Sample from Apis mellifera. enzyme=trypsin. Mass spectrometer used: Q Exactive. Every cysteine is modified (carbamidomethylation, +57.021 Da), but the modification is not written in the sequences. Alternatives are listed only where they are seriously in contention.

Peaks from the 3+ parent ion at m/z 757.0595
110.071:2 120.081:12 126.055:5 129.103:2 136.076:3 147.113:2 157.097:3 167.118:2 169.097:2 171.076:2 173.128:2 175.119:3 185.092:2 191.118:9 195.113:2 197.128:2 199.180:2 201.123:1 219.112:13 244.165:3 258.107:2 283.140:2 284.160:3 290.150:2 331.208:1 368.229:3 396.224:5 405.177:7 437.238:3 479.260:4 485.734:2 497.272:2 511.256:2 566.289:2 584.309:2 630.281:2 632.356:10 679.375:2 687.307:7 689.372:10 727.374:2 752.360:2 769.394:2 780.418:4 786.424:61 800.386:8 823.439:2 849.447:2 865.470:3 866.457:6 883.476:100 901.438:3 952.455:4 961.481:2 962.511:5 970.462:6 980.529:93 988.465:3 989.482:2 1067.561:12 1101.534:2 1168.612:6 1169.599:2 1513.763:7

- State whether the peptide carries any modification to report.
  No modifications to list.

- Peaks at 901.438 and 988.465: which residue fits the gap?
  The difference is 87.027, which corresponds to serine (S), residue mass 87.032.

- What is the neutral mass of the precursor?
  Neutral mass = 3 × (m/z − 1.00728) = 2268.157 Da.

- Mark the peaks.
  175.119 y1 +R, 331.208 y3 +GV, 632.356 y6 +PGF, 689.372 y7 +G, 786.424 y8 +P, 883.476 y9 +P, 980.529 y10 +P, 1067.561 y11 +S, 1168.612 y12 +T, 219.112 b2 +FA, 290.150 b3 +A, 405.177 b4 +D, 630.281 b7 +PAG, 687.307 b8 +G, 800.386 b9 +L, 901.438 b10 +T, 988.465 b11 +S, 769.394 y8-NH3, 866.457 y9-NH3, 970.462 b11-H2O, 191.118 a2, 129.103 internal GV-CO, 157.097 internal GV, 167.118 internal PP-CO, 169.097 internal PA, 173.128 internal SL-CO, 185.092 internal SP, 195.113 internal PP, 201.123 internal SL, 258.107 internal AAD, 283.140 internal PAGG, 396.224 internal PAGGL, 497.272 internal PAGGLT, 120.081 imm. F

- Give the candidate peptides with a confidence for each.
  FAADPAGGLTSLTSPPPGPGFGVR (prob. 0.99)

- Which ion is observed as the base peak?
  The peak at m/z 883.476 comes from y9, that is, the last 9 residues (PPGPGFGVR), charge 1+.

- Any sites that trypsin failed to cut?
  Missed sites: 0.